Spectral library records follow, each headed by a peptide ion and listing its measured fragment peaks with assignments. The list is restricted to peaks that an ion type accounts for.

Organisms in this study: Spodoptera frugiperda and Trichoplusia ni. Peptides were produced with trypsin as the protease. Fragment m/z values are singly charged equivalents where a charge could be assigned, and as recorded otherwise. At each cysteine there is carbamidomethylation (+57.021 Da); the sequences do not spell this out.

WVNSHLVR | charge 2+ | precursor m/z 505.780
BEGIN PEAKS
110.072, int 7856 (Imm-H);
158.092, int 1247 (y1-17);
159.092, int 8076 (Imm-W);
175.119, int 8574 (y1);
258.160, int 6592 (a2);
274.187, int 1499 (y2);
387.271, int 1539 (y3);
452.224, int 1901 (int(NSHL));
524.330, int 2041 (y4);
611.363, int 2598 (y5);
725.405, int 10000 (y6);
824.475, int 3953 (y7)
END PEAKS
Certainty: 99%

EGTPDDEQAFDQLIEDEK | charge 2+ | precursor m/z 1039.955
BEGIN PEAKS
120.081, int 3013 (Imm-F);
129.102, int 4148 (y1-18);
130.086, int 2229 (y1-17);
147.113, int 4739 (y1);
185.091, int 1537 (int(PD-28));
187.071, int 2064 (b2);
213.087, int 4231 (int(PD));
244.093, int 2646 (int(DQ));
258.145, int 4746 (y2-18);
270.108, int 1549 (b3-18);
276.156, int 5898 (y2);
328.114, int 10000 (int(PDD));
357.177, int 2029 (int(DQL));
391.185, int 4185 (y3);
429.162, int 2255 (int(TPDD));
457.157, int 4634 (int(PDDE));
502.215, int 2278 (y4-18);
520.225, int 8506 (y4);
585.213, int 3435 (int(PDDEQ));
633.310, int 6079 (y5);
656.250, int 1693 (int(PDDEQA));
746.395, int 2976 (y6);
857.428, int 2352 (y7-17);
874.454, int 2651 (y7);
989.481, int 5015 (y8);
1136.548, int 6992 (y9);
1207.586, int 7349 (y10);
1318.625, int 2607 (y11-17);
1335.645, int 1393 (y11);
1791.796, int 2559 (y15)
END PEAKS
Certainty: 99%

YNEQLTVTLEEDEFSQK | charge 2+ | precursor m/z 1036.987
BEGIN PEAKS
120.081, int 1227 (Imm-F);
129.102, int 1399 (y1-18);
136.075, int 10000 (Imm-Y);
147.113, int 1509 (y1);
215.139, int 1158 (int(LT));
216.097, int 1268 (int(SQ));
240.098, int 1941 (int(EQ-18));
242.149, int 1102 (int(QL));
244.092, int 2869 (int(NE));
258.109, int 2576 (int(EQ));
258.145, int 1470 (y2-17);
261.087, int 2308 (b2-17);
278.113, int 8784 (b2);
362.203, int 4463 (y3);
372.150, int 3413 (int(NEQ));
390.129, int 1908 (b3-17);
407.155, int 5151 (b3);
509.271, int 4106 (y4);
518.187, int 1722 (b4-17);
535.213, int 2437 (b4);
620.302, int 1201 (y5-18);
638.310, int 2932 (y5);
731.328, int 1263 (b6-18);
753.338, int 2432 (y6);
864.363, int 1224 (y7-18);
882.381, int 2705 (y7);
993.410, int 1083 (y8-18);
1011.424, int 3518 (y8);
1124.509, int 3091 (y9);
1225.556, int 8691 (y10);
1324.625, int 3362 (y11);
1425.672, int 5107 (y12);
1538.754, int 1693 (y13)
END PEAKS
Certainty: 99%

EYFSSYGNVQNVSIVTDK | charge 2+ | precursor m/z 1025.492
BEGIN PEAKS
120.081, int 10000 (Imm-F);
129.102, int 1757 (y1-18);
130.086, int 1006 (y1-17);
136.076, int 3655 (Imm-Y);
147.113, int 2720 (y1);
201.123, int 903 (int(SI));
207.113, int 790 (int(FS-28));
217.097, int 1141 (int(FS-18));
235.108, int 1101 (int(FS));
262.140, int 2798 (y2);
265.118, int 7852 (a2);
275.102, int 2053 (b2-18);
293.113, int 6470 (b2);
342.177, int 1088 (int(NVQ));
363.187, int 5928 (y3);
422.171, int 2495 (b3-18);
440.182, int 977 (b3);
462.256, int 4973 (y4);
509.201, int 1083 (b4-18);
575.340, int 1443 (y5);
662.372, int 5229 (y6);
761.440, int 1262 (y7);
875.482, int 2139 (y8);
986.517, int 1462 (y9-17);
1003.542, int 2366 (y9);
1102.611, int 1181 (y10);
1216.656, int 858 (y11);
1273.674, int 2905 (y12);
1436.736, int 1123 (y13);
1610.803, int 610 (y15)
END PEAKS
Certainty: 99%

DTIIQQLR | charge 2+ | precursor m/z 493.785
BEGIN PEAKS
158.093, int 690 (y1-17);
175.119, int 3760 (y1);
187.144, int 708 (int(TI-28));
189.087, int 3098 (a2);
199.071, int 1646 (b2-18);
215.139, int 421 (int(TI));
217.082, int 2510 (b2);
242.150, int 815 (int(IQ));
257.124, int 467 (int(QQ));
271.176, int 681 (y2-17);
288.203, int 1015 (y2);
312.155, int 3054 (b3-18);
330.166, int 621 (b3);
370.208, int 675 (int(IQQ));
399.235, int 443 (y3-17);
416.262, int 1813 (y3);
526.309, int 675 (y4-18);
527.296, int 1125 (y4-17);
544.320, int 7505 (y4);
640.378, int 436 (y5-17);
657.404, int 10000 (y5);
770.489, int 3445 (y6)
END PEAKS
Certainty: 99%